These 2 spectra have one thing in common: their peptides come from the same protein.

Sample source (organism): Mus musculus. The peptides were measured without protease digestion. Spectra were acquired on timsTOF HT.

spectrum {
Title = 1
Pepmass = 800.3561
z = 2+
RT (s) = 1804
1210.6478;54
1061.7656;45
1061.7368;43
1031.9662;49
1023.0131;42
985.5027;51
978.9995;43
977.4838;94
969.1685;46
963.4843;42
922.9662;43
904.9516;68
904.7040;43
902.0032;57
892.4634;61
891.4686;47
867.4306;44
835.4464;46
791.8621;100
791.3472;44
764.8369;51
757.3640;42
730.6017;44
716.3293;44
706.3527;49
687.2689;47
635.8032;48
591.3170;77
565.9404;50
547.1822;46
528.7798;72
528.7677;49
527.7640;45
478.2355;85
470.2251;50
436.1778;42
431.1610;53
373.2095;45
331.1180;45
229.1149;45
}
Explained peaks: y4 478.2355, y5 +L 591.3170, y6 +D 706.3527, y8 +GK 891.4686, y9++ +Y 527.7640, y11++ +TD 635.8032, b4 431.1610, prec-H2O++ 791.3472
First choice: (pyro)-QSMTDYGKDLMEKA (confidence 99%)

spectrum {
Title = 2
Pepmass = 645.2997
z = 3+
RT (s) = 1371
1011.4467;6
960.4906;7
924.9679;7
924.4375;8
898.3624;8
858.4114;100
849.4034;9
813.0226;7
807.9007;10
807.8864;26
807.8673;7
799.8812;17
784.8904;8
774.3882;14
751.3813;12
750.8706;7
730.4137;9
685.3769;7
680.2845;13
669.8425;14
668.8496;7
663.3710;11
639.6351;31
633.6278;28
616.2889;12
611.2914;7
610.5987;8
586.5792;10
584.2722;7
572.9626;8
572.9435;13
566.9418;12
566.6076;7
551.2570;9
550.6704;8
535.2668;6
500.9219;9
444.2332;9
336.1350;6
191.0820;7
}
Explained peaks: y5 535.2668, y6 +K 663.3710, y12++ 668.8496, y14++ +DY 807.8864, y15++ +T 858.4114, y16+++ +M 616.2889, b8 898.3624, b9 +L 1011.4467, b14++ 799.8812, y15-H2O++ 849.4034, a2 191.0820
First choice: SMTDYGKDLMEKAKTSE (confidence 99%)

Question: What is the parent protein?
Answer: Apolipoprotein A-II (Apoa2, P09813).

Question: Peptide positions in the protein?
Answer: QSMTDYGKDLMEKA (39-52), SMTDYGKDLMEKAKTSE (40-56).

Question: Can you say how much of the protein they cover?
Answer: That is 18 of 102 residues, so 18%.